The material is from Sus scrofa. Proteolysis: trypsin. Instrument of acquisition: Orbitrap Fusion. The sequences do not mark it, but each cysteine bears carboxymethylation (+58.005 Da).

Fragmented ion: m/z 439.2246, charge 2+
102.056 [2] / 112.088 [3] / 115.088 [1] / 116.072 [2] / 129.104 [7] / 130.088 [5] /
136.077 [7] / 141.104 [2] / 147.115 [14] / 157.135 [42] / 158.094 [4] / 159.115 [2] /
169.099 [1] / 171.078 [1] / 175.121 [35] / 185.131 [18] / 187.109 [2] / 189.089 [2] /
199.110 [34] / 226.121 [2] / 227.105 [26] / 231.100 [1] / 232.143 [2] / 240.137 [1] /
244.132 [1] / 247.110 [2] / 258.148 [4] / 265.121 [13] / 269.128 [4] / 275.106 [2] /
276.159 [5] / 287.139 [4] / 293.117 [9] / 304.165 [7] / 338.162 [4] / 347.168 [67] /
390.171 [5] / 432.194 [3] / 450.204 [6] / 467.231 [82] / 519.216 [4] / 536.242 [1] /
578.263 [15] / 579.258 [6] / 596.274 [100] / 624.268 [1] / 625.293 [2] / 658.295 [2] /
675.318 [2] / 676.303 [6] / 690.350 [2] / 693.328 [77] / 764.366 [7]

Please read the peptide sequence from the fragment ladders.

Precursor m/z = 439.2246, charge = 2+, neutral mass = 876.435 Da.

y ions: C-terminus first, starting mass water plus a proton (19.018):
y1 175.121: +156.103 = R
y2 304.165: +129.044 = E
y3 467.231: +163.066 = Y
y4 596.274: +129.043 = E
y5 693.328: +97.054 = P
y6 764.366: +71.038 = A
From the end of the y ladder to the whole peptide (MH+): 113.08 = L/I

So the match is LAPEYER, and its mass works out to 876.434 Da. The masses do not tell L from I, so that choice is not read from the ladders.

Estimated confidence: secure
Identified fragments: y1 (175.12); y2 (304.17); y3 (467.23); y4 (596.27); y5 (693.33); y5^2+ (347.17); y6 (764.37); b2 (185.13); y1-NH3 (158.09); y2-NH3 (287.14); y3-NH3 (450.20); y4-H2O (578.26); y5-H2O (675.32); y5-NH3 (676.30); y5-H2O^2+ (338.16); a2 (157.14); internal-AP-CO (141.10); internal-AP (169.10); internal-PE-CO (199.11); internal-PE (227.11); internal-EY-CO (265.12); internal-EY-H2O (275.11); internal-EY (293.12); internal-PEY (390.17); internal-PEYE (519.22); imm(E) (102.06); imm(R-NH3) (112.09); imm(Y) (136.08)